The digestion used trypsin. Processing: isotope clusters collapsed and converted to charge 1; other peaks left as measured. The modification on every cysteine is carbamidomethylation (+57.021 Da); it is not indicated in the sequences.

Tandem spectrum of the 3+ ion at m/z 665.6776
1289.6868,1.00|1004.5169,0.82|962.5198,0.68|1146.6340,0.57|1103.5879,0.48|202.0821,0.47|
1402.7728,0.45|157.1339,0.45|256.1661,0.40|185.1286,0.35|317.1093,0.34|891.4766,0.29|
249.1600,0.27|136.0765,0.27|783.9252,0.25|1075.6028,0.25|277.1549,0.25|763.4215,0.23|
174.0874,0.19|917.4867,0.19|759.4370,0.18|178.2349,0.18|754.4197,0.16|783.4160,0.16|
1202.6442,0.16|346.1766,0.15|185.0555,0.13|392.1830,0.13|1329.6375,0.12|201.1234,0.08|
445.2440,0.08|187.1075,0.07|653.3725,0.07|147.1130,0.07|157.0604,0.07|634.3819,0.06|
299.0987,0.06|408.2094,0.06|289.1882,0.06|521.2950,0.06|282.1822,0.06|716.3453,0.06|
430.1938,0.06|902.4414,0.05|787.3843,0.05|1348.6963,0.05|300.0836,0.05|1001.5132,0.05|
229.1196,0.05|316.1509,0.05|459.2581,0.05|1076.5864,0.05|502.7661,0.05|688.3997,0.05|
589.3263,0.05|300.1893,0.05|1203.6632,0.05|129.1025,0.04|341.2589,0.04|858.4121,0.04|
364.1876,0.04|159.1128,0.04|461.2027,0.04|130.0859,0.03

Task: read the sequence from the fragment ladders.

The precursor's neutral mass is 1994.011 Da, given m/z 665.6776 and charge 3+.

From the C-terminus, the y series, with water plus one proton (19.018) as its origin:
y1 147.1130: +128.0952 = K
y3 289.1882: +142.0752 = perhaps A + A
y? 653.3725: +364.1843 = a gap, left open
y? 754.4197: +101.0472 = T
y? 917.4867: +163.0670 = Y
y? 1004.5169: +87.0302 = S
y? 1103.5879: +99.0710 = V
y? 1202.6442: +99.0563 = V
y? 1289.6868: +87.0426 = S
y? 1402.7728: +113.0860 = L/I
MH+ minus the last y ion: 592.25 = a gap, left open

The b ions, taken from the N-terminus, build up from a proton (1.007):
b2 202.0821: +201.0748 = tentatively N + S, order unknown
b3 317.1093: +115.0272 = D
b4 430.1938: +113.0845 = L/I

Between the cleavages of b 430.1938 and y 1402.7728, by the precursor mass: 163.06 = Y

Partial sequence: <gap 201.0748>DLYLSVVSYT<gap 364.1843><gap 142.0752>K. L stands for leucine or isoleucine, which have the same mass.

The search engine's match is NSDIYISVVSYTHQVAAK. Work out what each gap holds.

201.0748 Da is NS, whose residues add up to 201.075.
364.1843 Da is HQV, whose residues add up to 364.186.
142.0752 Da is AA, whose residues add up to 142.074.
Calculated mass 1994.011 Da; observed 1994.011 Da.

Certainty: near certain, 99%
Ions assigned: 147.1130 [y1]; 289.1882 [y3]; 653.3725 [y6]; 754.4197 [y7]; 917.4867 [y8]; 1004.5169 [y9]; 502.7661 [y9++]; 1103.5879 [y10]; 1202.6442 [y11]; 1289.6868 [y12]; 1402.7728 [y13]; 783.4160 [y14++]; 202.0821 [b2]; 317.1093 [b3]; 430.1938 [b4]; 129.1025 [y1-H2O]; 130.0859 [y1-NH3]; 201.1234 [y2-NH3]; 185.0555 [b2-NH3]; 299.0987 [b3-H2O]; 300.0836 [b3-NH3]; 174.0874 [a2]; 159.1128 [int. SV-CO]; 187.1075 [int. SV]; 229.1196 [int. DI]; 249.1600 [int. IY-CO]; 277.1549 [int. IY]; 316.1509 [int. SDI]; 346.1766 [int. YIS-H2O]; 364.1876 [int. YIS]; 392.1830 [int. DIY]; 136.0765 [immonium Y]